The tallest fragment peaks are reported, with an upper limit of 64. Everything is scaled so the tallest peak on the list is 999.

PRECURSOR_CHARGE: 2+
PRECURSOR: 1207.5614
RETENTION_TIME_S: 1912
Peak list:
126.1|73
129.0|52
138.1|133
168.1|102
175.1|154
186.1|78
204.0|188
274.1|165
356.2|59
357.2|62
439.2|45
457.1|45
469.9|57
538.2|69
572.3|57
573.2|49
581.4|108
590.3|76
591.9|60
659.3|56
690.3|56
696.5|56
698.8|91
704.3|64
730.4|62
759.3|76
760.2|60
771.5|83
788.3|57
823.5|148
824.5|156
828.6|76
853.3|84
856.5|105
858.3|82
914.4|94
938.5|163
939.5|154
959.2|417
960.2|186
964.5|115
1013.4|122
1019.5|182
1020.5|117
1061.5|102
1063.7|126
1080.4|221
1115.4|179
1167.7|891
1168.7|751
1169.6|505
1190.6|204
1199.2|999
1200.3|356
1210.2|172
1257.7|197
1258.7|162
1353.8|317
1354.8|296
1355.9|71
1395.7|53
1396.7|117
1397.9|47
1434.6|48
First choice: KETESEAEDDNLDDLERHLR, 90%
PTMs: none | Molecular formula: C97H156N30O42 | Precursor mass error: +3.7 ppm | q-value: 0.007 | From protein: Serine/arginine repetitive matrix protein 1 (Srrm1, Q52KI8) | Residues the ladder does not order: K1-E6, A7-D9, D10-D13, L15-E16, R17-L19
What each peak is:
ion	m/z
y1	175.1
y4	581.4
y11 2+	698.8
b6	704.3
y6	823.5
y7	938.5
b9	1019.5
b9 iso1	1020.5
y11	1395.7

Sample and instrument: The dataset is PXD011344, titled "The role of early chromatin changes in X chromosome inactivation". Species: Mus musculus. The sample: strain: TX1072 female embryonic stem cell line or derived clone; material: embryonic stem cell nuclear extract; extract: anti-FLAG immunoprecipitation, on-bead digest. The protein sample was treated with trypsin for digestion. Note that the data were acquired on Orbitrap Fusion with HCD fragmentation. Low-resolution MS/MS; allow 0.5 m/z on fragment masses.